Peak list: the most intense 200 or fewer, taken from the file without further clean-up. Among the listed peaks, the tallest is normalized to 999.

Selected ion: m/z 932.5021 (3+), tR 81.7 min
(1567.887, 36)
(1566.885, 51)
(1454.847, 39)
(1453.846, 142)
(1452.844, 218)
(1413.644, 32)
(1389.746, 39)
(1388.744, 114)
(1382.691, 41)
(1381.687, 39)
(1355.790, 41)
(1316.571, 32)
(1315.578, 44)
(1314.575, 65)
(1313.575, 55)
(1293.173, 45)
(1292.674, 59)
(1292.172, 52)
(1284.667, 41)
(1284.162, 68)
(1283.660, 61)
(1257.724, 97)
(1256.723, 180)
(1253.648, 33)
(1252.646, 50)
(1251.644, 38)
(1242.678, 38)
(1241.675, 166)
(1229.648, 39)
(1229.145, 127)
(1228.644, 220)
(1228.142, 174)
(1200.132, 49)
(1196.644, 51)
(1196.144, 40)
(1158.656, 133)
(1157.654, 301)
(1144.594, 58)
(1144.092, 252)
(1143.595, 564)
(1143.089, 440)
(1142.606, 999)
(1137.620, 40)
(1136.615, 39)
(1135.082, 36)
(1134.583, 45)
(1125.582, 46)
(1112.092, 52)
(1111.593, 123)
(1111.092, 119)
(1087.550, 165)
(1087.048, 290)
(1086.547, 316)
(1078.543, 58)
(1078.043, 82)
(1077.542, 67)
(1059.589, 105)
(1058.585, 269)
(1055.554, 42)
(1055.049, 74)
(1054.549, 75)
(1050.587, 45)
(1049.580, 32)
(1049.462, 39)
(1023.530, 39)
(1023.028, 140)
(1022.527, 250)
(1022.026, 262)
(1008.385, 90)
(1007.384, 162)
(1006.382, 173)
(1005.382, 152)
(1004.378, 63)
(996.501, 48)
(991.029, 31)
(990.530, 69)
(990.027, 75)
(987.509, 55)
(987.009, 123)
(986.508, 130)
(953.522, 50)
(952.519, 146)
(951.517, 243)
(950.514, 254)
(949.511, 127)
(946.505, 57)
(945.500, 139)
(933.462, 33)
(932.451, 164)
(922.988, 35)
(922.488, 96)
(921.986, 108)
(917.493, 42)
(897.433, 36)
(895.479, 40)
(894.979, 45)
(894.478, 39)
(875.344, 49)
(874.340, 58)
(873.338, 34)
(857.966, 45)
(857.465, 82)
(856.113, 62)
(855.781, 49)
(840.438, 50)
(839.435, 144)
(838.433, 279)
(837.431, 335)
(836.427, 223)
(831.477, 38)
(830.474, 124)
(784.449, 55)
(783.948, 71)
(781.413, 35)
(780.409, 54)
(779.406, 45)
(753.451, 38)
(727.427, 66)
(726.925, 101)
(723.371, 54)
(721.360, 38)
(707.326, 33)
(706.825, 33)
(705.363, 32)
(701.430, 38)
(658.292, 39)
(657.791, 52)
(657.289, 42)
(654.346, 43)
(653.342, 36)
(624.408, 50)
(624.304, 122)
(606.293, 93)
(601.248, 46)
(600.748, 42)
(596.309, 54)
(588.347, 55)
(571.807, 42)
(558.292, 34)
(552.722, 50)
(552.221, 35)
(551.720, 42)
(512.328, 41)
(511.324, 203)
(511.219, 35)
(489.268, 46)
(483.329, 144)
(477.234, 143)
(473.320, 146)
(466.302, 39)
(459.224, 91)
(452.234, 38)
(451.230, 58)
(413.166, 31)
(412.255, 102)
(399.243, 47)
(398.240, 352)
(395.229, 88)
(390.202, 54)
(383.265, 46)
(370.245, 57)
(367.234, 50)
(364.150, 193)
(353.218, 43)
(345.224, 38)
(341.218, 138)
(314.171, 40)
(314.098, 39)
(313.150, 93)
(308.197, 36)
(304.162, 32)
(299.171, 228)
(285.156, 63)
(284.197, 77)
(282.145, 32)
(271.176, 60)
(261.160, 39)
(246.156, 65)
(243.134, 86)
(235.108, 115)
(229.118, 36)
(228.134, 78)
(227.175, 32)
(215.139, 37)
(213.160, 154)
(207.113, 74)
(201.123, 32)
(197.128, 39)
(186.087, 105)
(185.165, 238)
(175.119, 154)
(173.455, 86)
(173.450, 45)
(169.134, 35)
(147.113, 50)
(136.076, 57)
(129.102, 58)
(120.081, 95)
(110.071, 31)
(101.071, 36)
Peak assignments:
y1: 175.119
y2: 246.156
y3: 345.224
y4: 473.320
y5: 588.347
y6: 701.430
y7: 830.474
y8: 945.500
y9: 1058.585
y10: 1157.654
y11: 1256.723
y12: 1355.790
y13: 1452.844
y13^2: 726.925
y14: 1566.885
y14^2: 783.948
y15^2: 857.465
y16^2: 921.986
y17^2: 986.508
y18^2: 1022.026
y19^2: 1086.547
y20^2: 1143.089
y22^2: 1228.142
y23^2: 1292.172
b2: 213.160
b3: 341.218
b4: 398.240
b5: 511.324
b6: 624.408
b7: 753.451
y18-CH4SO^2: 990.027
y19-CH4SO^2: 1054.549
y19-H2O^2: 1077.542
y20-CH4SO^2: 1111.092
y20-NH3^2: 1134.583
y22-CH4SO^2: 1196.144
y23-NH3^2: 1283.660
a2: 185.165
a4: 370.245
a5: 483.329
internal-PV-CO: 169.134
internal-QG: 186.087
internal-PV: 197.128
internal-LD-CO: 201.123
internal-IE-CO: 215.139
internal-II: 227.175
internal-VQ: 228.134
internal-LD: 229.118
internal-IE: 243.134
internal-GII: 284.197
internal-VQG: 285.156
internal-QGI: 299.171
internal-IEA: 314.171
internal-QGII: 412.255
immonium Q: 101.071
b4 iso1: 399.243
b5 iso1: 512.328
y13^2 iso1: 727.427
y14^2 iso1: 784.449
y7 iso1: 831.477
y15^2 iso1: 857.966
y16^2 iso1: 922.488
y16^2 iso2: 922.988
y8 iso1: 946.505
y17^2 iso1: 987.009
y17^2 iso2: 987.509
y18-CH4SO^2 iso1: 990.530
y18-CH4SO^2 iso2: 991.029
y18^2 iso1: 1022.527
y18^2 iso2: 1023.028
y18^2 iso3: 1023.530
y19-CH4SO^2 iso1: 1055.049
y19-CH4SO^2 iso2: 1055.554
y9 iso1: 1059.589
y19-H2O^2 iso1: 1078.043
y19-H2O^2 iso2: 1078.543
y19^2 iso1: 1087.048
y19^2 iso2: 1087.550
y20-CH4SO^2 iso1: 1111.593
y20-CH4SO^2 iso2: 1112.092
y20-NH3^2 iso1: 1135.082
y20^2 iso1: 1143.595
y20^2 iso2: 1144.092
y20^2 iso3: 1144.594
y10 iso1: 1158.656
y22-CH4SO^2 iso1: 1196.644
y22^2 iso1: 1228.644
y22^2 iso2: 1229.145
y22^2 iso3: 1229.648
y11 iso1: 1257.724
y23-NH3^2 iso1: 1284.162
y23-NH3^2 iso2: 1284.667
y23^2 iso1: 1292.674
y23^2 iso2: 1293.173
y13 iso1: 1453.846
y13 iso2: 1454.847
y14 iso1: 1567.887
Proposed sequence: IVQGIIEAEEM(+15.99)NPVVVLDEIDKVAR
Posterior probability: 99%
Modifications: oxidation on M11; Chemical formula: C122H207N31O41S; Error: +2.1 ppm; Explained intensity: 56%; Bond coverage: 23 of 24; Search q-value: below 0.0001; Observed mass: 2794.484 Da

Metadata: Organisms in this study: Sulfurospirillum multivorans and Sulfurospirillum cavolei NBRC 109482. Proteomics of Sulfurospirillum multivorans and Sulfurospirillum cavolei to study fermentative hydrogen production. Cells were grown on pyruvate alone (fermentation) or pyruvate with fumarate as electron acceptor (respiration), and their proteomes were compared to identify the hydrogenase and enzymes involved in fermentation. Sample details: material: cells; extract: crude extract, short SDS gel cleanup. Proteolytic enzyme: trypsin. Recorded with HCD fragmentation (instrument: Orbitrap Fusion).